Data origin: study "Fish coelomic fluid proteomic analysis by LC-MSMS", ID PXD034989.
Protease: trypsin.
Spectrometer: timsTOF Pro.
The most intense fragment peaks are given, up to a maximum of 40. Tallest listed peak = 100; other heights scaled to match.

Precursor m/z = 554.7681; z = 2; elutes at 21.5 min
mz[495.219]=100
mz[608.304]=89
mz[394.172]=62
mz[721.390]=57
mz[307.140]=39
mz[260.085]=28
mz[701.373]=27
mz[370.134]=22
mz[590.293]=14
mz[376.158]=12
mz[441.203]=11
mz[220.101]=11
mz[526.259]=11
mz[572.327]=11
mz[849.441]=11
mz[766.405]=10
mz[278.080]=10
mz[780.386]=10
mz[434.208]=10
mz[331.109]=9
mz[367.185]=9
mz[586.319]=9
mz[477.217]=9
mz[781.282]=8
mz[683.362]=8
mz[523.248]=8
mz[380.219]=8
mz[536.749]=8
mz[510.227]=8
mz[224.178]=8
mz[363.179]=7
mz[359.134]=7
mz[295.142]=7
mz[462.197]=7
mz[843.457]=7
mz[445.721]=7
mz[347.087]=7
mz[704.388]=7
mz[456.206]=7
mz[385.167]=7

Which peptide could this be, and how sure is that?
DGSQILTSC[Carbamidomethyl]K [almost certain]

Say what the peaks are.
m/z 307.140: y2
m/z 394.172: y3
m/z 495.219: y4
m/z 608.304: y5
m/z 721.390: y6
m/z 849.441: y7
m/z 260.085: b3
m/z 376.158: y3-18
m/z 477.217: y4-18
m/z 590.293: y5-18
m/z 370.134: b4-18
m/z 462.197: internal-LTSC[Carbamidomethyl]

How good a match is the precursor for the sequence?
Theoretical m/z = 554.7688, thus error = -1.2 ppm.